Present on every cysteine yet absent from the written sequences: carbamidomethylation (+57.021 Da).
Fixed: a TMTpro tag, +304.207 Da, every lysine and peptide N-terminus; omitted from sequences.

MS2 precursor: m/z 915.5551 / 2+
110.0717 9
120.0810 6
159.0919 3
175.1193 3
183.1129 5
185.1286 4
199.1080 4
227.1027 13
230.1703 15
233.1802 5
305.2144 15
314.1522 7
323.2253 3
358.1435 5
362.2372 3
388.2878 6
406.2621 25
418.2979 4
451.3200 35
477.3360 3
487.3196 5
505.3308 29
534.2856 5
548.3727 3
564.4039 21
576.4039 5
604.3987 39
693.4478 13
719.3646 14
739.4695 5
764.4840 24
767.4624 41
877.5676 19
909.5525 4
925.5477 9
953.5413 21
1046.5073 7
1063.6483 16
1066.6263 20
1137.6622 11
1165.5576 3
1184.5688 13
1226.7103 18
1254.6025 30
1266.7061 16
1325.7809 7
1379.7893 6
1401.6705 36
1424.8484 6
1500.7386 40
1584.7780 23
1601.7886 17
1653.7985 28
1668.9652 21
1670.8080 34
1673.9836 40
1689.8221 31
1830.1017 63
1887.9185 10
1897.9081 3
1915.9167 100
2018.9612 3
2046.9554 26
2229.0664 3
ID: TVVYWLAELK, probability 0.99
Modifications: only the fixed ones | Error: +0.5 ppm | Share of listed intensity explained: 45% | Backbone bonds with an ion: 9 of 9 | Protein match: Bis(5'-nucleosyl)-tetraphosphatase [asymmetrical] (NUDT2, A0A9F5MZH5) | Order not shown by the fragments: none
What each peak is:
m/z 159.0919: imm W
m/z 305.2144: intact tag
m/z 406.2621: b1
m/z 451.3200: y1
m/z 477.3360: a2
m/z 487.3196: b2-H2O
m/z 505.3308: b2
m/z 564.4039: y2
m/z 576.4039: a3
m/z 604.3987: b3
m/z 693.4478: y3
m/z 739.4695: a4
m/z 764.4840: y4
m/z 767.4624: b4
m/z 877.5676: y5
m/z 925.5477: a5
m/z 953.5413: b5
m/z 1063.6483: y6
m/z 1066.6263: b6
m/z 1137.6622: b7
m/z 1226.7103: y7
m/z 1266.7061: b8
m/z 1325.7809: y8
m/z 1379.7893: b9
m/z 1424.8484: y9
m/z 1830.1017: parent

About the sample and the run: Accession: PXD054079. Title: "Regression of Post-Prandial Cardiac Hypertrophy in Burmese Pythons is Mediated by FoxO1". Sample source (organism): Python bivittatus. The sample: material: heart ventricle tissue; mixed: pooled feeding timepoints (TMT multiplex). Cleaved with trypsin. Instrument for these spectra: Q Exactive HF-X. The peak lists were processed by MaxQuant, which moves fragments of known charge to their 1+ m/z.